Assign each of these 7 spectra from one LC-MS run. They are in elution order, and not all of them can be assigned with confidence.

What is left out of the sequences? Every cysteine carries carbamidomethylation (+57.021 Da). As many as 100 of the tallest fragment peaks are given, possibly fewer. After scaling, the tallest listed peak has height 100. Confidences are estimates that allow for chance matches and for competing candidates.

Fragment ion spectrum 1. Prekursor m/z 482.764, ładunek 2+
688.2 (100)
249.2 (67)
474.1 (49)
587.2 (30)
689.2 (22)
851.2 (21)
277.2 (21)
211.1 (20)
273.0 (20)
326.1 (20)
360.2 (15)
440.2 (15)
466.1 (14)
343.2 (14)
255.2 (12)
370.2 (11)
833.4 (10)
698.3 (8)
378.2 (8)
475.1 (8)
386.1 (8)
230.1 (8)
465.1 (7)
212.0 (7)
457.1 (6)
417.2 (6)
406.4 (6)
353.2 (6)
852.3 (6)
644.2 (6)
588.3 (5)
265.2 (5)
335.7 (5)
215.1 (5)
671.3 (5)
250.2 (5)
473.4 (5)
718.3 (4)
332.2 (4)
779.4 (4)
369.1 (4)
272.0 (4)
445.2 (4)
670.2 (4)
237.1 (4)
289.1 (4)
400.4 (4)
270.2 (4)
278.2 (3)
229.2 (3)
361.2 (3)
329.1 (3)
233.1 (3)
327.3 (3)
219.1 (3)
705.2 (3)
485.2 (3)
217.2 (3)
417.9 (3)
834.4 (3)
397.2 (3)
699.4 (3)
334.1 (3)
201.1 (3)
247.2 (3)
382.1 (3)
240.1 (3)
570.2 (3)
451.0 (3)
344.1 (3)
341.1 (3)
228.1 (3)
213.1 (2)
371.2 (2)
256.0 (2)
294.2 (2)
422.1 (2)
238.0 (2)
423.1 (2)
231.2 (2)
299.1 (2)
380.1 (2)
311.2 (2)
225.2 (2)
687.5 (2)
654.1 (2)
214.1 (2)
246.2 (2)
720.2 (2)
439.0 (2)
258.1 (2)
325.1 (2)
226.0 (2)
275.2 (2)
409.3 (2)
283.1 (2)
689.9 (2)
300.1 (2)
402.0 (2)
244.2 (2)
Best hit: LYTINANR
Confidence in the match: 95%
Protein: PemK domain protein (zpaH, S5E0Y1); Species: Bacillus subtilis; Order not fixed by the main ion series: N5-A6, N7-R8
Fragment ions:
mz,ion
289.1,y2
474.1,y4
587.2,y5
688.2,y6
851.2,y7
277.2,b2
378.2,b3
343.2,y3-NH3
670.2,y6-H2O
833.4,y7-H2O
249.2,a2
360.2,y3 or b3-H2O
475.1,y4 isotope
689.2,y6 isotope
834.4,y7-H2O isotope
852.3,y7 isotope

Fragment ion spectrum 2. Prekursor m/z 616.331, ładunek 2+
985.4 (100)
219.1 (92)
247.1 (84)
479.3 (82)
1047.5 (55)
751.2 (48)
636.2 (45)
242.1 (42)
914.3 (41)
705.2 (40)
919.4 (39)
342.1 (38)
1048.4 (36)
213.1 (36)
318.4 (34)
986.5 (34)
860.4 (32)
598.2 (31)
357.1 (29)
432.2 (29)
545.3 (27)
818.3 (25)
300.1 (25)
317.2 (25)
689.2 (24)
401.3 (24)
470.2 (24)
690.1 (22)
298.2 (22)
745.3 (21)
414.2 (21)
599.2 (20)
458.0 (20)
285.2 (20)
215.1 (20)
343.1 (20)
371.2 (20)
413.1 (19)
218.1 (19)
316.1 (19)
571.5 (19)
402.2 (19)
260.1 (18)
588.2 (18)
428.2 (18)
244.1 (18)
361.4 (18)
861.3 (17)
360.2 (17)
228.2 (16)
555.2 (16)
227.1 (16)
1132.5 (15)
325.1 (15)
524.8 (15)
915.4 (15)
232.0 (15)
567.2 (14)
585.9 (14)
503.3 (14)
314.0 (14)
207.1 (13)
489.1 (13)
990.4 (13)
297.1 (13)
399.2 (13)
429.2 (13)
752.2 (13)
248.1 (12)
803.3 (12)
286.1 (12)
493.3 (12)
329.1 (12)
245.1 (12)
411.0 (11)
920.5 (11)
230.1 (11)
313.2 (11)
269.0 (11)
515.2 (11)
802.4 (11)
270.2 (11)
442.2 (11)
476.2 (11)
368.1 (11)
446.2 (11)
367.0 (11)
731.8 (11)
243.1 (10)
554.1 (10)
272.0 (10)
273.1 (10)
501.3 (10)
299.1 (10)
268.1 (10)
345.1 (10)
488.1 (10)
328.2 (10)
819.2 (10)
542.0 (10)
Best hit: no peptide assigned

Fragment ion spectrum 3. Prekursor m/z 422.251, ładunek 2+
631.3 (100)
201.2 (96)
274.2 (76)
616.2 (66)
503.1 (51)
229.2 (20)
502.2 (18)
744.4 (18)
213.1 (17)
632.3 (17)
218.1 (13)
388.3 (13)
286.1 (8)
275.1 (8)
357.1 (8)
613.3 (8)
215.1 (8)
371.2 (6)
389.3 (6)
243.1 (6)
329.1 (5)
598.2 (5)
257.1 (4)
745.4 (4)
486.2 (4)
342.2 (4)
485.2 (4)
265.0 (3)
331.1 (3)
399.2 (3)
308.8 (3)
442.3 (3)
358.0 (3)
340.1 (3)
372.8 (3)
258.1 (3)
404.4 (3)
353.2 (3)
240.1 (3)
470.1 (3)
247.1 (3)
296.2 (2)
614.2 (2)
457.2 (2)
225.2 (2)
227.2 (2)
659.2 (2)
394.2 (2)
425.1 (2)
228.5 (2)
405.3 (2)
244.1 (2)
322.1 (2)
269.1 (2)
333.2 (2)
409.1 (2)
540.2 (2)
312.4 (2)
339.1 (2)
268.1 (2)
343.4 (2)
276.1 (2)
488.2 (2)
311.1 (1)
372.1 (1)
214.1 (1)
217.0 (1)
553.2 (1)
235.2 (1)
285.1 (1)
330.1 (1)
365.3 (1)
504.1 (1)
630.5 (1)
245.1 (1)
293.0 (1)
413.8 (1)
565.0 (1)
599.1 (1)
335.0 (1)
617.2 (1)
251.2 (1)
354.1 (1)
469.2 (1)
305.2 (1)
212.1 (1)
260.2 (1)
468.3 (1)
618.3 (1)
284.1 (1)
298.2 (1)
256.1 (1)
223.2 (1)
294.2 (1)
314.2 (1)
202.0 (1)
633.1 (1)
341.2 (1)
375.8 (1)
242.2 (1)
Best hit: VIELDVR
Confidence in the match: 80%
Fragment ions:
mz,ion
274.2,y2
502.2,y4
631.3,y5
744.4,y6
213.1,b2
342.2,b3
257.1,y2-NH3
371.2,y3-H2O
485.2,y4-NH3
613.3,y5-H2O
372.1,y3-H2O isotope
632.3,y5 isotope
745.4,y6 isotope

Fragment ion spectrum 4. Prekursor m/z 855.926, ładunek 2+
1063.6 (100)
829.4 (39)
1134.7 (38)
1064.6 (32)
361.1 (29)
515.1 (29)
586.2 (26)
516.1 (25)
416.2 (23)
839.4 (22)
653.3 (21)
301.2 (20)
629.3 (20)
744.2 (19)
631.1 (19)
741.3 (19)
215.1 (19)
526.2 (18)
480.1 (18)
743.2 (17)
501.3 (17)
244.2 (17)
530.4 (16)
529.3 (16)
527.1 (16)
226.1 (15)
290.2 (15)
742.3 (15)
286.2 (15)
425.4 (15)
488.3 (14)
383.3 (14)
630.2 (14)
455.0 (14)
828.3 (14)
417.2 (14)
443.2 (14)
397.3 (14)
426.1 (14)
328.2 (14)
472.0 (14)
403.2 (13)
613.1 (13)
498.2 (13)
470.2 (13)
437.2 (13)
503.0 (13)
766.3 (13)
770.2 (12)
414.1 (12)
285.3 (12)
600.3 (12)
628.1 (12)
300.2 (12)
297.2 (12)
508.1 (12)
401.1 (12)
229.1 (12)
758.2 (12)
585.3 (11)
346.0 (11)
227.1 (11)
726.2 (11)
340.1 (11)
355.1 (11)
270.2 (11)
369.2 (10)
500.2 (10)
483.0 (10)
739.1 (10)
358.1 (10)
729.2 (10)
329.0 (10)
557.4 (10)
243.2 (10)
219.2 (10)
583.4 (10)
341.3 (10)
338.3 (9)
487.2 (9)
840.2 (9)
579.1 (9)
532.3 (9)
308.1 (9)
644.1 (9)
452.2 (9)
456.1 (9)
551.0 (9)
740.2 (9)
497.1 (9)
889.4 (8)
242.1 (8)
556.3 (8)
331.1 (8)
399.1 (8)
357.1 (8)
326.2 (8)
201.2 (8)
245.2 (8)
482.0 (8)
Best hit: not identified

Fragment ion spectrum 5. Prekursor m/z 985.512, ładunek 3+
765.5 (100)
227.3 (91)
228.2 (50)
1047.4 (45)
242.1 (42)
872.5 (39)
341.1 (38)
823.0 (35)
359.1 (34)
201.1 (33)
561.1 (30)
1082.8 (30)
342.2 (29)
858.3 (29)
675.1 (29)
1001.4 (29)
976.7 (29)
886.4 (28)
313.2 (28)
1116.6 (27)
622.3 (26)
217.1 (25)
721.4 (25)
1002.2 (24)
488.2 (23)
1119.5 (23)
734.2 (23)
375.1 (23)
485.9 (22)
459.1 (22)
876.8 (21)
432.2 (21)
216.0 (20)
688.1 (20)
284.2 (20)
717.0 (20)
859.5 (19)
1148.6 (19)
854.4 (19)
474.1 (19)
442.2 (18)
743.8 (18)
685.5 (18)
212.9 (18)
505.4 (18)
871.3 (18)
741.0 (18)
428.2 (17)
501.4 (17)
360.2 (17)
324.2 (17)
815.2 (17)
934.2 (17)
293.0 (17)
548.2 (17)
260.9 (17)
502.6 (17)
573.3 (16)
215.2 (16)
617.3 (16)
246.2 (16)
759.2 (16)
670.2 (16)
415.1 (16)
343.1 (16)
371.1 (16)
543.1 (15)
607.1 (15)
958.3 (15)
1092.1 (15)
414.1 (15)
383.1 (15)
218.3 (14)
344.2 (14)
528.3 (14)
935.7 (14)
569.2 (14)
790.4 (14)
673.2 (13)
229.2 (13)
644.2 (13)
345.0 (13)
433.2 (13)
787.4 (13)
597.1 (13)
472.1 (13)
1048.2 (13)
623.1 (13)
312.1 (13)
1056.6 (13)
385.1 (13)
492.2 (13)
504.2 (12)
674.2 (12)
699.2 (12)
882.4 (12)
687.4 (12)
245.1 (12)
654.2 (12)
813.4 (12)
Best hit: not identified

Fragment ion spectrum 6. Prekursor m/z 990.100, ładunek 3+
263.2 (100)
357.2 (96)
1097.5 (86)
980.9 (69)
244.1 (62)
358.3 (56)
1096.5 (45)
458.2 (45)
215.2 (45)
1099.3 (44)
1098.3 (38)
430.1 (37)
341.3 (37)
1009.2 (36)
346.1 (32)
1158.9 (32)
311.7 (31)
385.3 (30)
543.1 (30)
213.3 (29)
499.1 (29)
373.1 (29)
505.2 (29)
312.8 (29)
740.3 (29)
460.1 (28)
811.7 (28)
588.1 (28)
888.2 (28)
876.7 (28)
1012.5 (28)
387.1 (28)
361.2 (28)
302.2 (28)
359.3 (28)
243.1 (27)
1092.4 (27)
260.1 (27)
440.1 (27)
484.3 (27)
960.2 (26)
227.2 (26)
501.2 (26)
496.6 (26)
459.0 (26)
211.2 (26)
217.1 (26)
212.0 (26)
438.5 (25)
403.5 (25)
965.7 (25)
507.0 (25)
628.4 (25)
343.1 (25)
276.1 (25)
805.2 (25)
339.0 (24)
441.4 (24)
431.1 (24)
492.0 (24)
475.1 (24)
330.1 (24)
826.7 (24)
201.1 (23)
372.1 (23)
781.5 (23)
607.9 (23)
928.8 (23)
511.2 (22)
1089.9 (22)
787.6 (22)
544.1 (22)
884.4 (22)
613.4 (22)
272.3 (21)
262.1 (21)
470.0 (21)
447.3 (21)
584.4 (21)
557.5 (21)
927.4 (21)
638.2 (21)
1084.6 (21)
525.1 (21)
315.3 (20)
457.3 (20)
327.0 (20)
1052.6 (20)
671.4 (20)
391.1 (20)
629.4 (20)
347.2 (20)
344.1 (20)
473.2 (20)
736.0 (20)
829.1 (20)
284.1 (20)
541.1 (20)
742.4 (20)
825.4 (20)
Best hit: unidentified

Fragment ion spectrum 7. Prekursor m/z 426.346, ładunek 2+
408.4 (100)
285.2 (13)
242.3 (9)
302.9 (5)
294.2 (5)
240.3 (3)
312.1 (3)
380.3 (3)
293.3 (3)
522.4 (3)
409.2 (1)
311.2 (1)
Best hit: unassigned

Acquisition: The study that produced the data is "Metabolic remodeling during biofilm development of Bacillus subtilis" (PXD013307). Species: Bacillus subtilis subsp. subtilis NCIB 3610 = ATCC 6051 = DSM 10. Time-resolved study of metabolic remodeling during pellicle biofilm development in Bacillus subtilis, combining metabolomics, transcriptomics and proteomics. Biofilm cells were sampled at time points from 8 to 32 hours of growth; these runs are proteomic analyses of late biofilm time points. Conditions of this sample: strain: NCIB 3610; material: pellicle biofilm cells; time: 28 h. Cleavage enzyme: trypsin. Fragmentation | HCD. Fragment m/z values are accurate only to about 0.5.